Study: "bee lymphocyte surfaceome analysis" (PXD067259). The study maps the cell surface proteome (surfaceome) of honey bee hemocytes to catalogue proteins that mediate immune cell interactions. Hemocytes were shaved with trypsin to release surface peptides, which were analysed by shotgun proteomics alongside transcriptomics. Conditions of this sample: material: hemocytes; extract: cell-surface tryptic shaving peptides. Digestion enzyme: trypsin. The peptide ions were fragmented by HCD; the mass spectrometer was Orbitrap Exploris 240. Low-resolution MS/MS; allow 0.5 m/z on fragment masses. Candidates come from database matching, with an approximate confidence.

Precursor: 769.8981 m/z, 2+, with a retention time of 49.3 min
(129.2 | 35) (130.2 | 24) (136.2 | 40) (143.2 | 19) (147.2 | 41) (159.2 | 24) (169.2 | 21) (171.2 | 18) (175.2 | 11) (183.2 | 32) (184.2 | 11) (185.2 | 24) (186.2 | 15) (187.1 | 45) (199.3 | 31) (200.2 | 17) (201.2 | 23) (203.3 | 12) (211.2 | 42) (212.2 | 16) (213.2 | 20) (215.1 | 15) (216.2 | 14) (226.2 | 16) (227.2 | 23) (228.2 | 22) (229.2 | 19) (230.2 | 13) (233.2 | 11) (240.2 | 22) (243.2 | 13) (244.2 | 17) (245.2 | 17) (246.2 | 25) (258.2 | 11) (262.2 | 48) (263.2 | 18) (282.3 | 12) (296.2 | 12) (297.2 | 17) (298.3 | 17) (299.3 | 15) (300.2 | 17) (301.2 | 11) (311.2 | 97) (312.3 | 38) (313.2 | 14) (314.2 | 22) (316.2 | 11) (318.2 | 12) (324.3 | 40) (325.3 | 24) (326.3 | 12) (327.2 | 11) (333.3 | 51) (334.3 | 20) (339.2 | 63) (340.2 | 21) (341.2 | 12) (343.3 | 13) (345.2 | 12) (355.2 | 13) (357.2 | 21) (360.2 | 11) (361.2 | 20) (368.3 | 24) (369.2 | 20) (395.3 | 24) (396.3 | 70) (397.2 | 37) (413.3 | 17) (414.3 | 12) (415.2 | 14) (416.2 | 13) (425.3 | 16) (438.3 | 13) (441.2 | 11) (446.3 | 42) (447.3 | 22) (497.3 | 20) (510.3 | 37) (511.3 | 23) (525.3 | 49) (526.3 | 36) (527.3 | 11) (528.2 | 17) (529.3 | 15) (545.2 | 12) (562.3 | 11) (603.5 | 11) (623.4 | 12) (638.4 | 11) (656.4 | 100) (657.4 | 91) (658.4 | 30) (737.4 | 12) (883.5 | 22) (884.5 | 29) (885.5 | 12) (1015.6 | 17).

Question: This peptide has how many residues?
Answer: 15 residues in total.

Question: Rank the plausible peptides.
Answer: [Gln->pyro-Glu]-QGGLGEMNIPLLADK (confident, 99%)

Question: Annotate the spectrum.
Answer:
- y1-H2O, 129.2
- y1, 147.2
- b2, 169.2
- b3, 226.2
- y2-H2O, 244.2
- y2, 262.2
- a4, 311.2
- y3-NH3, 316.2
- y3, 333.3
- b4, 339.2
- a5, 368.3
- b5, 396.3
- y4, 446.3
- a6, 497.3
- b6, 525.3
- y6, 656.4
- y8 or b9, 883.5

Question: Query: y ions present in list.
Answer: y1, y2, y3, y4 and y6.